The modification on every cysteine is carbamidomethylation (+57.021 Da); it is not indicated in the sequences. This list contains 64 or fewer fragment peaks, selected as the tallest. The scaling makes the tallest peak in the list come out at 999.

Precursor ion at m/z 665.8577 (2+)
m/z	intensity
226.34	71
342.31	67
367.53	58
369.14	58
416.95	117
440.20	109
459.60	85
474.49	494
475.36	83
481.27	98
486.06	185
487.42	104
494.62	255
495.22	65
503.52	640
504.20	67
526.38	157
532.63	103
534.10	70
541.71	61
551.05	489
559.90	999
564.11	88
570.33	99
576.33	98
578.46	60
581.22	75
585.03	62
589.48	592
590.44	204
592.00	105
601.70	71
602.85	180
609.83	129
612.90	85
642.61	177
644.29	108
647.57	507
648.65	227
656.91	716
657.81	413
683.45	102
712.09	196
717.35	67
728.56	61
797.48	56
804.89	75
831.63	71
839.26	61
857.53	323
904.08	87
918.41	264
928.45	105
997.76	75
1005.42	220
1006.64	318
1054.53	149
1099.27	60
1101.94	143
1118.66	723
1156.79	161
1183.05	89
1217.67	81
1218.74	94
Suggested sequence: IVLSSNKDNQGR (99%)
Molecular formula: C54H95N19O20 | Monoisotopic mass: 1329.7001 Da | Precursor error: +0.6 ppm | Matched intensity: 47% | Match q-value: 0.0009 | Taxon: Serendipita vermifera | Precursor neutral mass: 1329.701 Da | Order not shown by the fragments: N9-G11
Peak annotations:
559.90 y10++
1118.66 y10
656.91 p-H2O++
503.52 y9++
589.48 y5
474.49 y4
857.53 b8
918.41 y8
1005.42 y9
590.44 y5 isotope
1156.79 b11
475.36 y4 isotope
1217.67 y11
831.63 y7
717.35 y6
342.31 y3-H2O

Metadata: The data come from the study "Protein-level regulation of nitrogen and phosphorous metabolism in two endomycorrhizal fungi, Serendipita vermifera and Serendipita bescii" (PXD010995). This one is from Serendipita vermifera MAFF 305830. Sample details: method: 2D LC-MS/MS, LTQ Orbitrap. Digest: trypsin. Fragments were measured at unit resolution, so match them within 0.5 m/z.